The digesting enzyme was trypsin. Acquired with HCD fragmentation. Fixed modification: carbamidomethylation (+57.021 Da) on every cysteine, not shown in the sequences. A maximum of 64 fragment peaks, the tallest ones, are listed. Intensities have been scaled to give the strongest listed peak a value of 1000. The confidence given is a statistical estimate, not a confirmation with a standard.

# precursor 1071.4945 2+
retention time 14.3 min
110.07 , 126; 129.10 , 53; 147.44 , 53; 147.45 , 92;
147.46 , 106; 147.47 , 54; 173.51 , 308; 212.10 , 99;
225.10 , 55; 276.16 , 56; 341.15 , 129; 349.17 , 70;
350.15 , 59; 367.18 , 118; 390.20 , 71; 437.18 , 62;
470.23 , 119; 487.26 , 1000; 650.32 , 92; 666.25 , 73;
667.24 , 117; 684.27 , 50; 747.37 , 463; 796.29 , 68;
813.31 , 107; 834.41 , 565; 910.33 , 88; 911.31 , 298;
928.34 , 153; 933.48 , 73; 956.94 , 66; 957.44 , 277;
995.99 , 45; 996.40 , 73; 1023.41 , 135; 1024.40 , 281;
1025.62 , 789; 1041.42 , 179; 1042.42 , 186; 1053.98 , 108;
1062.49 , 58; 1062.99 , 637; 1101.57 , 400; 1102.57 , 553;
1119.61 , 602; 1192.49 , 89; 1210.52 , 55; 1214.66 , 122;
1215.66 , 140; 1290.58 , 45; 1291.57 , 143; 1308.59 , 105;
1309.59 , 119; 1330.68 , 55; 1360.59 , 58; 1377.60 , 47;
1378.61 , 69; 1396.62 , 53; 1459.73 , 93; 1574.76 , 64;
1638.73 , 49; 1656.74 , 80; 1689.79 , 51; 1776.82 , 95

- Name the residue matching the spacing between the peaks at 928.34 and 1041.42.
  For a gap of 113.08, the match is leucine or isoleucine (L/I), with residue mass 113.08.

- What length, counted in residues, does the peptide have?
  A total of 19 residues.

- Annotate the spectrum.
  {"imm. H": 110.07, "y1-H2O": 129.10, "b2-H2O": 212.10, "internal HS": 225.10, "y2": 276.16, "internal PNE": 341.15, "b3-H2O": 349.17, "b3-NH3": 350.15, "b3": 367.18, "y3": 390.20, "b4-NH3": 437.18, "y4-NH3": 470.23, "y4": 487.26, "y5": 650.32, "b6-H2O": 666.25, "b6-NH3": 667.24, "b6": 684.27, "y6": 747.37, "b7-NH3": 796.29, "b7": 813.31, "y7": 834.41, "b8-H2O": 910.33, "b8-NH3": 911.31, "b8": 928.34, "y8": 933.48, "y17²⁺": 956.94, "b9-H2O": 1023.41, "b9-NH3": 1024.40, "b9": 1041.42, "b9+i": 1042.42, "parent-H2O²⁺": 1062.49, "parent-NH3²⁺": 1062.99, "y10": 1101.57, "b11-NH3": 1192.49, "y11": 1214.66, "y11+i": 1215.66, "b12-H2O": 1290.58, "b12-NH3": 1291.57, "b12": 1308.59, "b12+i": 1309.59, "b13-H2O": 1377.60, "b13-H2O+i": 1378.61}

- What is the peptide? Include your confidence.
  QTHSDDEDLPAVSPYPNEK
Est. probability: 99%
Could also be: nothing close

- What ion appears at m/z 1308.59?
  The ion at m/z 1308.59 is b12, corresponding to the first 12 residues (QTHSDDEDLPAV), charge 1+.

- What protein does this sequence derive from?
  Saccharopine dehydrogenase [NAD(+), L-lysine-forming] (LYS1, P38998), residues 155 to 173.

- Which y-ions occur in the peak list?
  y2, y3, y4, y5, y6, y7, y8, y10, y11 and y17.